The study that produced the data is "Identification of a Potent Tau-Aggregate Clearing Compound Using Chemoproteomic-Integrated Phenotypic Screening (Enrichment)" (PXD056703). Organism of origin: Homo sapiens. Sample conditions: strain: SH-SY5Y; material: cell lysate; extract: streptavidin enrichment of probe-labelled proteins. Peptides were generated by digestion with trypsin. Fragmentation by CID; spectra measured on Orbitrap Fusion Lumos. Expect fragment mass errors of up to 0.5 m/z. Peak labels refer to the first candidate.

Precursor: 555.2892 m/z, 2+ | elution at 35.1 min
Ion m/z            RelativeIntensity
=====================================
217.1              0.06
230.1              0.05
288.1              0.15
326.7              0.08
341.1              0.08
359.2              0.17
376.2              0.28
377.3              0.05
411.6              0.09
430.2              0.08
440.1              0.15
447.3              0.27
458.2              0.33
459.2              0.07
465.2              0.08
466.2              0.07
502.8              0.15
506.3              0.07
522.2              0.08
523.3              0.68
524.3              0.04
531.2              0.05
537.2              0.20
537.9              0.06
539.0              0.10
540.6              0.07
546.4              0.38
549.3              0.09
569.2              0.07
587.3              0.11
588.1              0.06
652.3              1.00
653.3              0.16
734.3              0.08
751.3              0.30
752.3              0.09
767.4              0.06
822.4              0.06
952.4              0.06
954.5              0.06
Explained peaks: {"376.2": "y(1)", "523.3": "y(2)", "652.3": "y(3)", "751.3": "y(4)", "822.4": "y(5)", "411.6": "y(5)^2", "447.3": "y(6)^2", "217.1": "b(2)", "288.1": "b(3)", "359.2": "b(4)", "458.2": "b(5)", "587.3": "b(6)", "734.3": "b(7)", "506.3": "y(2)-17", "341.1": "b(4)-18", "440.1": "b(5)-18", "569.2": "b(6)-18", "430.2": "a(5)", "546.4": "precursor-18^2", "377.3": "y(1) 13C", "459.2": "b(5) 13C", "524.3": "y(2) 13C", "653.3": "y(3) 13C", "752.3": "y(4) 13C"}
Leading candidate: TDAAVEM[Oxidation]K[TMT6plex] (prob. 99%)
Modifications: oxidation on M7 and a TMT 6/10/11-plex tag on K8 | Molecular formula: C43[13C]4H81N10[15N]O17S | Calculated mass: 1108.5637 Da | Error: +0.1 ppm | Matched intensity: 79% | Precursor neutral mass: 1108.564 Da | Order not shown by the fragments: T1-D2